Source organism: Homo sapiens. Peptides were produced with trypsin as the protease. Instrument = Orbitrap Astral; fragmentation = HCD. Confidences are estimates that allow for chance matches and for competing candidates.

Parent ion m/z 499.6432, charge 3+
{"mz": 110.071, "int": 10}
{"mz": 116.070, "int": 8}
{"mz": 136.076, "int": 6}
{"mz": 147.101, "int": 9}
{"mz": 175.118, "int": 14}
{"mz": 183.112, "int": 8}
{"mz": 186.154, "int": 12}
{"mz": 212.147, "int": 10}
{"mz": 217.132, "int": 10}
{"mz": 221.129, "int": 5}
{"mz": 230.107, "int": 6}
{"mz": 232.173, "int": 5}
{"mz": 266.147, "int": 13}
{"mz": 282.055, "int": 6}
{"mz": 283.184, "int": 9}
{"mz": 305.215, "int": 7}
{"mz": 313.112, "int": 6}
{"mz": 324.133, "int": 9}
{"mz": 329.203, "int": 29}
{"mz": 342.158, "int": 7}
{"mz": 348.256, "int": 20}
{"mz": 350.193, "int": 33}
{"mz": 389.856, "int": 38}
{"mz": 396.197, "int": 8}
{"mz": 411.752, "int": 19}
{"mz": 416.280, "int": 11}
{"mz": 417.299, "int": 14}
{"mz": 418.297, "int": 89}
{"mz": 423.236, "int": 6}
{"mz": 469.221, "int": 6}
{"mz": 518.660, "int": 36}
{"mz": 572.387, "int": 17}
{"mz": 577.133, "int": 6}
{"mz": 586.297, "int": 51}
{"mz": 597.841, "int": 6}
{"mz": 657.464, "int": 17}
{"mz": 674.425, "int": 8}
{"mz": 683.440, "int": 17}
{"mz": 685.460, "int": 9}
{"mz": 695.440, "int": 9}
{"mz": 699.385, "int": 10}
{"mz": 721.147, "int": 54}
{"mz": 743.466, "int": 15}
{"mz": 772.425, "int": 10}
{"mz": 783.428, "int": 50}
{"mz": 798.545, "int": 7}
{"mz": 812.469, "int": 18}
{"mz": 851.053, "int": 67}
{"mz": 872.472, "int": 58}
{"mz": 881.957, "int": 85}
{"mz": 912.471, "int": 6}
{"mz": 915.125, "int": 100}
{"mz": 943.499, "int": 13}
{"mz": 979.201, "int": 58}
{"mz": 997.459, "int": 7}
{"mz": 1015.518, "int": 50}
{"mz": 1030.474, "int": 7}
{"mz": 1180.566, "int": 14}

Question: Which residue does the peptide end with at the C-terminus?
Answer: It is arginine (R).

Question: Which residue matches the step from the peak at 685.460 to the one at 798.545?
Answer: With a residue mass of 113.084, leucine or isoleucine (L/I) matches the gap of 113.085.

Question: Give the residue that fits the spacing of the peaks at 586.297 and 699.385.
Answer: Gap of 113.088 observed, consistent with residue mass 113.084 for leucine or isoleucine (L/I).

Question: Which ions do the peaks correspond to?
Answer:
* 175.118 = y1 +R
* 423.236 = y3 +TF
* 586.297 = y4 +Y
* 699.385 = y5 +L
* 350.193 = y5++
* 812.469 = y6 +I
* 418.297 = b1 +(+304.21)-L
* 685.460 = b4 +PGL
* 798.545 = b5 +I
* 657.464 = a4
* 136.076 = imm Y
* 305.215 = intact tag

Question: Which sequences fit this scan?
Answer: (+304.21)-LPGLILYTFR
Match confidence: 99%

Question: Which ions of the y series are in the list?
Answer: y1, y3, y4, y5 and y6.

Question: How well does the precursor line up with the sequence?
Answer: The m/z should be 499.6435 in theory, so the error is -0.6 ppm.